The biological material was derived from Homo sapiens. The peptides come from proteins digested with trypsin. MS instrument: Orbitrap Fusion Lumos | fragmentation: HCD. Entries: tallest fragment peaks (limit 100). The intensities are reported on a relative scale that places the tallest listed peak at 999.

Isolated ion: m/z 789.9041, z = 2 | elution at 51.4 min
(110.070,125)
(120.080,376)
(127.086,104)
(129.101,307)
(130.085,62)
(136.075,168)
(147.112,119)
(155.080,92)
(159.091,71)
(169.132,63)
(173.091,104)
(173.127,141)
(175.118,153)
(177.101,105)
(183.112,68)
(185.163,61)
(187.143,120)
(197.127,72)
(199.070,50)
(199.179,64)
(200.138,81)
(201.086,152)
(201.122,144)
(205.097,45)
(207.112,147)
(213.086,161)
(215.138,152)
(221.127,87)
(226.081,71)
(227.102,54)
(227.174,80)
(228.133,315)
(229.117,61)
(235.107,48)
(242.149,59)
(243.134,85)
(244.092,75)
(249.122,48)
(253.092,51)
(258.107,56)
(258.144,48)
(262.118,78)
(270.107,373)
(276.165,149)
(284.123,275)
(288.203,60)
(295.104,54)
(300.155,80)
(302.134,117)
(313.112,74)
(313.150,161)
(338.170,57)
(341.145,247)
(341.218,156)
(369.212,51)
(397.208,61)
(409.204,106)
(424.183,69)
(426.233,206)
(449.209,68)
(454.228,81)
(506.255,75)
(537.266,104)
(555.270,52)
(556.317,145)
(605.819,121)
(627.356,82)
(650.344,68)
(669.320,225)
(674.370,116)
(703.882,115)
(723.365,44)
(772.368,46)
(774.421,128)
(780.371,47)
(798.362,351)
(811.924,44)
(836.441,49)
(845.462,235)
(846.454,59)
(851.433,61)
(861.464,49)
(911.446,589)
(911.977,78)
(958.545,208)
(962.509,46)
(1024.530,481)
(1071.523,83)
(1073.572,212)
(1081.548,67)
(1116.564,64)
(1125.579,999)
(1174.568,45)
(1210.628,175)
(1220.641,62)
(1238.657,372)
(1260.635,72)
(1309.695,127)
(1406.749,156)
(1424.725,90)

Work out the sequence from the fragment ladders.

Precursor m/z 789.9041, charge 2+, neutral mass 1577.794 Da.

Start at 19.018 (water plus a proton) and follow the y series from the C-terminus:
y1 175.118: +156.100 = R
y2 276.165: +101.047 = T
y4 506.255: +230.090 = perhaps E + T, or M + V (order unknown)
y5 669.320: +163.065 = Y
y6 798.362: +129.042 = E
y7 911.446: +113.084 = L/I
y8 1024.530: +113.084 = L/I
y9 1125.579: +101.049 = T
y10 1238.657: +113.078 = L/I
y11 1309.695: +71.038 = A
y12 1424.725: +115.030 = D
Difference between MH+ and the last y ion: 154.08 = perhaps G + P (order unknown)

b series, read from the N-terminus, starting from a proton (1.007):
b2 155.080: +154.073 = perhaps G + P (order unknown)
b3 270.107: +115.027 = D
b4 341.145: +71.038 = A
b5 454.228: +113.083 = L/I
b6 555.270: +101.042 = T

So far the sequence reads {154.073}DALTLLEY{230.090}TR, with masses in place of the unread parts. L stands for leucine or isoleucine, which have the same mass.

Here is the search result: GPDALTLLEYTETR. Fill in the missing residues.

GP accounts for the 154.073 gap (calc. 154.074).
TE accounts for the 230.090 gap (calc. 230.090).
The whole peptide comes to 1577.794 Da, against 1577.794 measured.

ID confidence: 99%
Fragment annotation: {"y1": 175.118, "y2": 276.165, "y4": 506.255, "y5": 669.320, "y6": 798.362, "y7": 911.446, "y8": 1024.530, "y9": 1125.579, "y10": 1238.657, "y11": 1309.695, "y12": 1424.725, "b2": 155.080, "b3": 270.107, "b4": 341.145, "b5": 454.228, "b6": 555.270, "y10-H2O": 1220.641, "b6-H2O": 537.266, "b7-H2O": 650.344, "a2": 127.086, "a4": 313.150, "a5": 426.233, "int PDA": 284.123, "int DAL": 300.155, "int PDAL": 397.208, "imm. Y": 136.075}
Probably co-isolated: AETLMTVTDPVHDIAFAPNLGR/3 at m/z 790.07, with b2 201.086, b3 302.134, y5 556.317, y6 627.356, y7 774.421, y8 845.462, y9 958.545, y10 1073.572, y11 1210.628, y13 1406.749